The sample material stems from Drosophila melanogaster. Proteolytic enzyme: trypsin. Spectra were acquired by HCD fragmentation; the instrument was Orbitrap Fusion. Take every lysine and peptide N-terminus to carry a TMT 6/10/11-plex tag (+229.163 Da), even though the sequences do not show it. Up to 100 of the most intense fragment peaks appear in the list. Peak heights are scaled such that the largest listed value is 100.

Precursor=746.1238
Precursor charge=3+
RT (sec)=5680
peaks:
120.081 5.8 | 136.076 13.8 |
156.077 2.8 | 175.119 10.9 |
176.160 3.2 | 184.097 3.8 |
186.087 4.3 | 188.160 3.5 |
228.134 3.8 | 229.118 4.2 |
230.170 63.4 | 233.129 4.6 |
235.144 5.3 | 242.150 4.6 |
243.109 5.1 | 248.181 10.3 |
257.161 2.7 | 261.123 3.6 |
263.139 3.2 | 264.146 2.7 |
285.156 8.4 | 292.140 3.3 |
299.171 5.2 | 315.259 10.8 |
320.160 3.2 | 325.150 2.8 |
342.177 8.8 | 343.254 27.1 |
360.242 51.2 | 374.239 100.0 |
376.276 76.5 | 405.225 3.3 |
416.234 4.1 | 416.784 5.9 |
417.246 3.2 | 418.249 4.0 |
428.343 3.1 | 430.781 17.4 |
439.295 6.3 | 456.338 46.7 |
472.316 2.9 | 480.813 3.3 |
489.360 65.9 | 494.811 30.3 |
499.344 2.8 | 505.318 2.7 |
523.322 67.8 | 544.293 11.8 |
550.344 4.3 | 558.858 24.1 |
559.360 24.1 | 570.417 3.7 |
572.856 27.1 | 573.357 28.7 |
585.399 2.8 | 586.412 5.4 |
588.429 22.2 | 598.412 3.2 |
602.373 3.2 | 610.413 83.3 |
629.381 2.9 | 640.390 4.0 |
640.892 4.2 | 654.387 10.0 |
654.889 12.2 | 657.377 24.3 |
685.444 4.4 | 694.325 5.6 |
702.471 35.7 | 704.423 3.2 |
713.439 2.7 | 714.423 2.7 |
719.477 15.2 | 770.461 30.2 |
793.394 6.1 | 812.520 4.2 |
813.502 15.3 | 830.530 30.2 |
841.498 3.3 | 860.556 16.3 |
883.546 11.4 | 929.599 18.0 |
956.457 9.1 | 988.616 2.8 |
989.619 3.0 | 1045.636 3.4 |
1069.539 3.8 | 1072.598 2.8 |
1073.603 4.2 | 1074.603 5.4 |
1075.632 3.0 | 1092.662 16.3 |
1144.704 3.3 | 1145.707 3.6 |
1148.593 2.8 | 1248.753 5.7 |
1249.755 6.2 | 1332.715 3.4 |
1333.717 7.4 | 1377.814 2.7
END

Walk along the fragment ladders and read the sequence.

Precursor m/z = 746.1238, charge = 3+, neutral mass = 2235.350 Da.

y-ion series, C-terminus onward, starting at 19.018 (water plus a proton):
y1 376.276: +357.258 = K(+229.16)
y2 489.360: +113.084 = L/I
y3 588.429: +99.069 = V
y4 702.471: +114.042 = N
y5 830.530: +128.059 = Q
y6 929.599: +99.069 = V
y7 1092.662: +163.063 = Y
y ion 1248.753: +156.091 = perhaps R, or G + V (order unknown)
Step from the last y ion to MH+: 987.60 = an unresolved gap

b series from the N-terminal end, starting value H+ (1.007):
b1 343.254: +342.247 = L/I with the terminal +229.16
b2 456.338: +113.084 = L/I
b4 610.413: +154.075 = perhaps G + P (order unknown)
b6 860.556: +250.143 = perhaps H + L/I (order unknown)
b7 988.616: +128.060 = Q
b8 1045.636: +57.020 = G
b9 1144.704: +99.068 = V

So far the sequence reads LL(154.075 Da)(250.143 Da)QGVYVQNVLK, with masses in place of the unread parts. Any L could be I.

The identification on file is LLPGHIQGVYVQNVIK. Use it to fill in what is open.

The gap of 154.075 is PG, calculated 154.074.
The gap of 250.143 is HI, calculated 250.143.
Peptide mass: 2235.351 Da (calculated).

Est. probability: 0.99
Peak assignments: b5^2 at 374.239 | b4 at 610.413 | y1 at 376.276 | b8^2 at 523.322 | y2 at 489.360 | tag ion at 230.170 | b2 at 456.338 | y4 at 702.471 | b7^2 at 494.811 | y5 at 830.530 | b9^2 13C at 573.357 | b1 at 343.254 | b9^2 at 572.856 | y3 at 588.429 | y6 at 929.599 | b6^2 at 430.781 | b6 at 860.556 | y7 at 1092.662 | y5-NH3 at 813.502 | imm. Y at 136.076 | b10^2 13C at 654.889 | a1 at 315.259 | b10^2 at 654.387 | int. VQN at 342.177 | int. QGV at 285.156 | y9 13C at 1249.755 | y9 at 1248.753 | int. VY-CO at 235.144 | int. IQG at 299.171 | int. QN at 243.109 | int. IQ at 242.150 | y4-NH3 at 685.444 | int. QG at 186.087 | int. VQ at 228.134 | y3-H2O at 570.417 | b9 13C at 1145.707 | b8 at 1045.636 | b9 at 1144.704 | int. PGH at 292.140 | int. LPGH at 405.225 | int. GVY at 320.160 | int. VY at 263.139 | a2 at 428.343 | y7-NH3 at 1075.632 | b7 13C at 989.619 | b7 at 988.616